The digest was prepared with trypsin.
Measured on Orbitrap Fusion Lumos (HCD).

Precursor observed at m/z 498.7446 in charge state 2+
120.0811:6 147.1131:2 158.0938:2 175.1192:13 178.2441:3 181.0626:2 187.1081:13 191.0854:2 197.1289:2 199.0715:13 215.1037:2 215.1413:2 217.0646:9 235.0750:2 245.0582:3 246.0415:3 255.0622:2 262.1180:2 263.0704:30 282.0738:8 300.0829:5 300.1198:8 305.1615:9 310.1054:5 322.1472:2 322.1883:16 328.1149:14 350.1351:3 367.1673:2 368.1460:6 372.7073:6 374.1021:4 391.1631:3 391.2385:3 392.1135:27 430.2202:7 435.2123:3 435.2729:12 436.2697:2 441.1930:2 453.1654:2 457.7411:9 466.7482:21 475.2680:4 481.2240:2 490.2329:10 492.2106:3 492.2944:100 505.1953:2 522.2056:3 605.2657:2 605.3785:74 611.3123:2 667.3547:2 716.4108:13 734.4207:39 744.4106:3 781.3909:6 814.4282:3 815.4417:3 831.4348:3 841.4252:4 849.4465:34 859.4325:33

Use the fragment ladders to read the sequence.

The precursor is at m/z 498.7446, its charge is 2+, and its neutral mass is 995.475 Da.

Take water plus a proton (19.018) as the start and read the y series from the C-terminus:
y1 175.1192: +156.1014 = R
y2 322.1883: +147.0691 = F
y3 435.2729: +113.0846 = L/I
y4 492.2944: +57.0215 = G
y5 605.3785: +113.0841 = L/I
y6 734.4207: +129.0422 = E
y7 849.4465: +115.0258 = D
From: last y ion; to: whole peptide (MH+); difference: 147.04 = M(+15.99)

b series read N-terminus first; origin at a proton (1.007):
b2 263.0704: +262.0631 = a gap that fits D + M(+15.99), or M + M (order open)
b3 392.1135: +129.0431 = E
b4 505.1953: +113.0818 = L/I

Matched peptide: M[+15.9949]DELGLFR. Calculated mass: 995.475 Da. These steps cannot tell L from I.

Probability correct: 0.99
Peak identities: [(120.0811, "imm. F"), (158.0938, "y1-NH3"), (175.1192, "y1"), (199.0715, "b2-CH4SO"), (235.0750, "a2"), (245.0582, "b2-H2O"), (263.0704, "b2"), (305.1615, "y2-NH3"), (322.1883, "y2"), (328.1149, "b3-CH4SO"), (374.1021, "b3-H2O"), (392.1135, "b3"), (435.2729, "y3"), (466.7482, "parent-CH4SO(2+)"), (475.2680, "y4-NH3"), (490.2329, "parent-NH3(2+)"), (492.2944, "y4"), (505.1953, "b4"), (605.3785, "y5"), (716.4108, "y6-H2O"), (734.4207, "y6"), (831.4348, "y7-H2O"), (849.4465, "y7")]